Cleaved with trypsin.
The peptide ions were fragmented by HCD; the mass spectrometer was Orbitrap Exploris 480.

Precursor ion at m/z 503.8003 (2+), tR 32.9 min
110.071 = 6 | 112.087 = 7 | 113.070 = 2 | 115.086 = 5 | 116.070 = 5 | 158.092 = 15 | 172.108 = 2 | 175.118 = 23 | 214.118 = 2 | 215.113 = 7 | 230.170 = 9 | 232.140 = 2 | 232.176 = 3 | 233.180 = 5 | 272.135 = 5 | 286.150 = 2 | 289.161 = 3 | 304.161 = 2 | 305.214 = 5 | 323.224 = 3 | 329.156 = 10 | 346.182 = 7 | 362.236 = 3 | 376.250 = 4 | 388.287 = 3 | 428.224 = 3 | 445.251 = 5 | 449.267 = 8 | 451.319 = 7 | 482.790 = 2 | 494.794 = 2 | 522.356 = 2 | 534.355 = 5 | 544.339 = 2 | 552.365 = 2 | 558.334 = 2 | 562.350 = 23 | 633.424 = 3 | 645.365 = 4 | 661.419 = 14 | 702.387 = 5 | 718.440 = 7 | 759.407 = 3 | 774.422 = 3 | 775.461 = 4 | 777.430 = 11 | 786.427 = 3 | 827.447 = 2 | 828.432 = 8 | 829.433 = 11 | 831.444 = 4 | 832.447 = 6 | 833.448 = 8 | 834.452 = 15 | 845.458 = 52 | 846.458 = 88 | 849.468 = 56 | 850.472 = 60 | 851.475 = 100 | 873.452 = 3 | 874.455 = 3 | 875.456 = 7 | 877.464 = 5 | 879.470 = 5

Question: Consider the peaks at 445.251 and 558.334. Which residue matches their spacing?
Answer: Delta = 113.083; match: leucine or isoleucine (L/I) (residue mass 113.084).

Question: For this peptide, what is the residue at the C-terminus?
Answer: Arginine, i.e. R.

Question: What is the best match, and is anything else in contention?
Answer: [+304.2071]-GSLVGGGR
P(correct): 0.99

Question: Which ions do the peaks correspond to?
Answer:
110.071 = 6 ? | 112.087 = 7 Imm-R-NH3 | 113.070 = 2 ? | 115.086 = 5 ? | 116.070 = 5 ? | 158.092 = 15 y1-NH3 | 172.108 = 2 ? | 175.118 = 23 y1 | 214.118 = 2 internal-VGG | 215.113 = 7 y2-NH3 | 230.170 = 9 ? | 232.140 = 2 y2 | 232.176 = 3 ? | 233.180 = 5 ? | 272.135 = 5 y3-NH3 | 286.150 = 2 ? | 289.161 = 3 y3 | 304.161 = 2 ? | 305.214 = 5 whole tag | 323.224 = 3 ? | 329.156 = 10 y4-NH3 | 346.182 = 7 y4 | 362.236 = 3 b1 | 376.250 = 4 ? | 388.287 = 3 ? | 428.224 = 3 y5-NH3 | 445.251 = 5 y5 | 449.267 = 8 b2 | 451.319 = 7 ? | 482.790 = 2 ? | 494.794 = 2 prec-H2O++ | 522.356 = 2 ? | 534.355 = 5 a3 | 544.339 = 2 b3-H2O | 552.365 = 2 ? | 558.334 = 2 y6 | 562.350 = 23 b3 | 633.424 = 3 a4 | 645.365 = 4 y7 | 661.419 = 14 b4 | 702.387 = 5 ? | 718.440 = 7 b5 | 759.407 = 3 ? | 774.422 = 3 ? | 775.461 = 4 b6 | 777.430 = 11 ? | 786.427 = 3 ? | 827.447 = 2 ? | 828.432 = 8 ? | 829.433 = 11 ? | 831.444 = 4 ? | 832.447 = 6 ? | 833.448 = 8 ? | 834.452 = 15 ? | 845.458 = 52 ? | 846.458 = 88 ? | 849.468 = 56 ? | 850.472 = 60 ? | 851.475 = 100 ? | 873.452 = 3 ? | 874.455 = 3 ? | 875.456 = 7 ? | 877.464 = 5 ? | 879.470 = 5 ?

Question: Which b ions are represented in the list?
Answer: b1, b2, b3, b4, b5 and b6.